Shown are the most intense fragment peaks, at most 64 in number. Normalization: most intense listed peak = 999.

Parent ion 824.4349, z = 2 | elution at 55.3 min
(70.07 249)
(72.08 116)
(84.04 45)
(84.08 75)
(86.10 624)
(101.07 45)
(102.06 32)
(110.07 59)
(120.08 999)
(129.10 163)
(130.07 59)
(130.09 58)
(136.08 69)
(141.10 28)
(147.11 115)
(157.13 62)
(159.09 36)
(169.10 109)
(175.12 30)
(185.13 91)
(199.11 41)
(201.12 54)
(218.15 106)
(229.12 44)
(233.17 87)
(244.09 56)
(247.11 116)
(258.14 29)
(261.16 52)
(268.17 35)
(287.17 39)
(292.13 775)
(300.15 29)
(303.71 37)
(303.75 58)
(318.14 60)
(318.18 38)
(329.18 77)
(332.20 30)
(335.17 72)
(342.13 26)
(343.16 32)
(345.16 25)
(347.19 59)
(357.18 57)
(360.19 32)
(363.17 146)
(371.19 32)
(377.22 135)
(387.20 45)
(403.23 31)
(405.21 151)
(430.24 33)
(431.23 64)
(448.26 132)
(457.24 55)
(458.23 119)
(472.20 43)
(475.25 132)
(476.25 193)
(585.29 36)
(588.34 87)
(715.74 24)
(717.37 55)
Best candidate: SGFIALDQVEIQEAK
Confidence: 0.99
Chemical formula: C73H118N18O25 | Theoretical neutral mass: 1646.8516 Da | Explained intensity: 75% | Protein: Large ribosomal subunit assembly factor BipA (bipA, A0A3F3H0F6) | Protein's organism: Fructobacillus tropaeoli | Measured neutral mass: 1646.855 Da | Peptide ends: one end was not made by the enzyme | Residues the ladder does not order: S1-F3, L6-V9
Fragment ions: 72.08: imm(V); 84.04: imm(E-H2O); 84.08: imm(K-NH3); 86.10: imm(L/I); 101.07: imm(Q); 102.06: imm(E); 120.08: imm(F); 129.10: y1-H2O; 130.09: y1-NH3; 147.11: y1; 157.13: internal IA-CO; 185.13: internal IA; 201.12: y2-NH3; 218.15: y2; 229.12: internal LD; 233.17: internal FI-CO; 244.09: internal DQ; 261.16: internal FI; 292.13: b3; 300.15: internal ALD; 318.18: internal GFI; 329.18: y3-H2O; 332.20: internal FIA; 343.16: internal DQV; 347.19: y3; 357.18: internal LDQ; 371.19: internal EIQ; 377.22: a4; 387.20: b4-H2O; 405.21: b4; 448.26: a5; 457.24: y4-H2O; 472.20: internal DQVE; 475.25: y4; 476.25: b5; 588.34: y5; 717.37: y6

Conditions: The sample originates from Fructobacillus tropaeoli. Cell-free extract separated by SEC (Superdex 200) with ICP-MS detection of Se; main peak collected, reduced (DTT), alkylated (iodoacetamide), trypsin digested on filter; nanoLC C18 90 min gradient, Q Exactive HF MS/MS. Experimental condition: strain: CRL 2034; material: cell-free extract; medium: MRSf; time: 24 h growth; extract: size-exclusion chromatography selenium peak fraction, trypsin digest. Cleavage enzyme: trypsin. Acquired on Q Exactive HF with HCD.